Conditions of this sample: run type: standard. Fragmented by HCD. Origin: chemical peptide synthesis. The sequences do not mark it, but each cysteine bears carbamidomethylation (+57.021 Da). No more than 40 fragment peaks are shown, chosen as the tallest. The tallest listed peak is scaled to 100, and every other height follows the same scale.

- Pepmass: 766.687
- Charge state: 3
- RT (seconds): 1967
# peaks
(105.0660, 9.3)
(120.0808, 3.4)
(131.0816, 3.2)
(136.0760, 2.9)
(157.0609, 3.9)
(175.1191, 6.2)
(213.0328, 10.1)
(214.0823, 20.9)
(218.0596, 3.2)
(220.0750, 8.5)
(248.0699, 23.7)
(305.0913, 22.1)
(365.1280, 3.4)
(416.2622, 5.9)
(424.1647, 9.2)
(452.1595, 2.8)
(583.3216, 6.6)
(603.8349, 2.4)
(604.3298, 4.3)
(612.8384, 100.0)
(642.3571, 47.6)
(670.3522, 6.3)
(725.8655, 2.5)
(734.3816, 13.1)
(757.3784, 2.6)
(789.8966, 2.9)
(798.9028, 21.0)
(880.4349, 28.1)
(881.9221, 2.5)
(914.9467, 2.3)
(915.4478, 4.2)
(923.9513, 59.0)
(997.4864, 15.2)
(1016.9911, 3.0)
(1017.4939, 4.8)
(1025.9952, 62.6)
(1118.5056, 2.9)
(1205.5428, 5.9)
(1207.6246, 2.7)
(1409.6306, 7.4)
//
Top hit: SCGFSYEQDPTLRDPEAVAR
Conf.: secure
Modifications: only the fixed ones; Explained intensity: 87%; Backbone bonds with an ion: 12 of 19; Measured neutral mass: 2297.039 Da; Order taken from the database: S1-C2, P10-R13, P15-E16, A17-A19
Peak assignments: 120.0808 (immonium F); 136.0760 (immonium Y); 175.1191 (y1); 218.0596 (int. CG); 220.0750 (a2); 248.0699 (b2); 305.0913 (b3); 365.1280 (int. CGF); 416.2622 (y4); 424.1647 (a4); 452.1595 (b4); 583.3216 (int. PTLRD); 603.8349 (y11-H2O(2+)); 604.3298 (y11-NH3(2+)); 612.8384 (y11(2+)); 642.3571 (y6); 670.3522 (y12(2+)); 725.8655 (y13-NH3(2+)); 734.3816 (y13(2+)); 757.3784 (y7); 789.8966 (y14-H2O(2+)); 798.9028 (y14(2+)); 880.4349 (y15(2+)); 914.9467 (y16-H2O(2+)); 915.4478 (y16-H2O(2+) 13C); 923.9513 (y16(2+)); 997.4864 (y17(2+)); 1016.9911 (y18-H2O(2+)); 1017.4939 (y18-H2O(2+) 13C); 1025.9952 (y18(2+))